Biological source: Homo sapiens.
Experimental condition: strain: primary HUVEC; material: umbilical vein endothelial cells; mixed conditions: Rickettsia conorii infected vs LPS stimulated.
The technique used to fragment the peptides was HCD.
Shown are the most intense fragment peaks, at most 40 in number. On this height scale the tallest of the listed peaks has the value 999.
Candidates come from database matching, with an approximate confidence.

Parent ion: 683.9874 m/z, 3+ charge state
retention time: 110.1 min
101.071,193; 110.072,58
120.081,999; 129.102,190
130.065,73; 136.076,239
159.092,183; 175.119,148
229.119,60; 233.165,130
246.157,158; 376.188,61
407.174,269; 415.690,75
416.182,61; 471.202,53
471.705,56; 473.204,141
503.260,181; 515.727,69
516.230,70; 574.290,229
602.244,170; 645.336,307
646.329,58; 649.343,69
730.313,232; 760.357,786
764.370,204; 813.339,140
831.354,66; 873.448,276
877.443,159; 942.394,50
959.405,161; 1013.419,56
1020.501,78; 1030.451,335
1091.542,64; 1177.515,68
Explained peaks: 175.119 y1, 246.157 y2, 503.260 y4, 574.290 y5, 645.336 y6, 760.357 y7, 873.448 y8, 1020.501 y9, 1091.542 y10, 473.204 b4, 602.244 b5, 730.313 b6, 831.354 b7, 959.405 b8, 1030.451 b9, 1177.515 b10, 813.339 b7-H2O, 942.394 b8-NH3, 1013.419 b9-NH3, 229.119 internal ID, 376.188 internal FID, 101.071 immonium Q, 120.081 immonium F, 136.076 immonium Y
Rank 1: PPYDEQTQAFIDAAQEAR 99%
PTMs: none
Molecular formula: C89H132N24O32